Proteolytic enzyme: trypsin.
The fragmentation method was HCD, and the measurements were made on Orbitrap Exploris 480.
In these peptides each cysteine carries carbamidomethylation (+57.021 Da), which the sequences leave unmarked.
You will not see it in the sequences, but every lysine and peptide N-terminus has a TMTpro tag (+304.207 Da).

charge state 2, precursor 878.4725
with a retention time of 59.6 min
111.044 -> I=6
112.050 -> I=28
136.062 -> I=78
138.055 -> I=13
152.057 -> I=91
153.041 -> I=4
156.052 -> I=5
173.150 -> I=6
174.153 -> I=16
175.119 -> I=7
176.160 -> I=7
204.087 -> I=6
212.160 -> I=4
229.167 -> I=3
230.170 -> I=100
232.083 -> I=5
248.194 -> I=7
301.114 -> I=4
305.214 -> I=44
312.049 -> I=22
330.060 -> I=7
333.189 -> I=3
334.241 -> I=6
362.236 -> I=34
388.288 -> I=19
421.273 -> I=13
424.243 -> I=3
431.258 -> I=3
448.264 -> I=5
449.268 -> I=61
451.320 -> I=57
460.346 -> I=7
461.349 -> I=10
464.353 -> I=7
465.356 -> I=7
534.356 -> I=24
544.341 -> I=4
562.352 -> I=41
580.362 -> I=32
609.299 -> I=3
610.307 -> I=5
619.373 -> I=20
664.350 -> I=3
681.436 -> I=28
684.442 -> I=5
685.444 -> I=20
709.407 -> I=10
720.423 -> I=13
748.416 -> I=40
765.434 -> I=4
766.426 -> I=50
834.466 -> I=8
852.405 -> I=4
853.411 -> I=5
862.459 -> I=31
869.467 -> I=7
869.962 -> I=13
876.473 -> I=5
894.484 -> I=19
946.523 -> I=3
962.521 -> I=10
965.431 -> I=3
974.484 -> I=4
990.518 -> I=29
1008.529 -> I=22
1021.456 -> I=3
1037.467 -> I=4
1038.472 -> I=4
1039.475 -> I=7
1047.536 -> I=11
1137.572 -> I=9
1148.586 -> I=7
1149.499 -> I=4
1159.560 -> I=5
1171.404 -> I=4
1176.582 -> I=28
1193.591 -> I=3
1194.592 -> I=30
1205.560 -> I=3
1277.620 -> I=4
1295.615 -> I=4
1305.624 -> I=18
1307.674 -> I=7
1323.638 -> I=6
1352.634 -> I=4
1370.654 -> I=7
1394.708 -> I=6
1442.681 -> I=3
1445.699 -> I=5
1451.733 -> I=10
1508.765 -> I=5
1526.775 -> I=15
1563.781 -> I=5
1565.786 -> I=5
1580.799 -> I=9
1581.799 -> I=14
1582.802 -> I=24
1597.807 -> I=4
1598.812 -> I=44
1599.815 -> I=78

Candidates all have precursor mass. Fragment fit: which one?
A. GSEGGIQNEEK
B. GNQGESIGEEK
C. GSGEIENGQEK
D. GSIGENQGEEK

D
The b and y ion matches total 10 for A, 10 for B, 11 for C and 20 for D.

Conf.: 99%
Matched peaks: 451.320 is y1 | 580.362 is y2 | 709.407 is y3 | 766.426 is y4 | 894.484 is y5 | 1008.529 is y6 | 1137.572 is y7 | 1194.592 is y8 | 1307.674 is y9 | 1394.708 is y10 | 362.236 is b1 | 449.268 is b2 | 562.352 is b3 | 619.373 is b4 | 748.416 is b5 | 862.459 is b6 | 990.518 is b7 | 1047.536 is b8 | 1176.582 is b9 | 1305.624 is b10 | 876.473 is y5-18 | 431.258 is b2-18 | 544.341 is b3-18 | 1159.560 is b9-17 | 334.241 is a1 | 421.273 is a2 | 534.356 is a3 | 720.423 is a5 | 834.466 is a6 | 962.521 is a7 | 1148.586 is a9 | 1277.620 is a10 | 869.467 is precursor-18^2 | 869.962 is precursor-17^2 | 301.114 is GEN internal | 305.214 is tag ion